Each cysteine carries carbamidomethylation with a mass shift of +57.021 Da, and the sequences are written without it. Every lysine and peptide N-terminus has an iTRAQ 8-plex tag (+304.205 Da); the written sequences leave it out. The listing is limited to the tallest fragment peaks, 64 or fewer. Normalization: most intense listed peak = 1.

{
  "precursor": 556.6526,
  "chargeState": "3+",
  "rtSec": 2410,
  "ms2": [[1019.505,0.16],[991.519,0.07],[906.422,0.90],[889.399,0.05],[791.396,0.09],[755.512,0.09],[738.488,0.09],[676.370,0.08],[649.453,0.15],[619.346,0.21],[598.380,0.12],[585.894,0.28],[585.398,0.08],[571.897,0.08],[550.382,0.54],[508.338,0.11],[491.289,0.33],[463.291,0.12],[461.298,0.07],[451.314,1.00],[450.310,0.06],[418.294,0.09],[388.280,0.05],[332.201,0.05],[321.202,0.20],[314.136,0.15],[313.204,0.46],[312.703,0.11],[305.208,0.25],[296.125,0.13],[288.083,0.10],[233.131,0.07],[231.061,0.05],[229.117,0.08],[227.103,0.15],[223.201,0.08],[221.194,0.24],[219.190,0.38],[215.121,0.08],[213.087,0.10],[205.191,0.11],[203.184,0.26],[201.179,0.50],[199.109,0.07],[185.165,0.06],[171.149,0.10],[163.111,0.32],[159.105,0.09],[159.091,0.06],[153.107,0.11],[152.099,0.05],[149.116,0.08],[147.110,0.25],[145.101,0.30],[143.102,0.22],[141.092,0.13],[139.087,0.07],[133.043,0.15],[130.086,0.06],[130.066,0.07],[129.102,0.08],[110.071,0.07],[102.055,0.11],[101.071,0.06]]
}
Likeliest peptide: WQGN[+0.9840]DIVVK
Confidence in the match: confident
Elemental formula: C62[13C]14H122N18[15N]2O21; Theoretical neutral mass: 1666.9504 Da; Precursor error: -8.6 ppm; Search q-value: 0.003; Organism: Capra hircus; Neutral mass: 1666.936 Da
Matched peaks: 101.071 [imm Q], 159.091 [imm W], 288.083 [int GN[+0.9840]D], 451.314 [y1], 463.291 [a1], 491.289 [b1], 550.382 [y2], 619.346 [b2], 649.453 [y3], 676.370 [b3], 791.396 [b4], 889.399 [b5-NH3], 906.422 [b5], 1019.505 [b6]

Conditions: Material from Capra hircus was analysed. The peptides result from digestion with trypsin. Recorded on Q Exactive HF.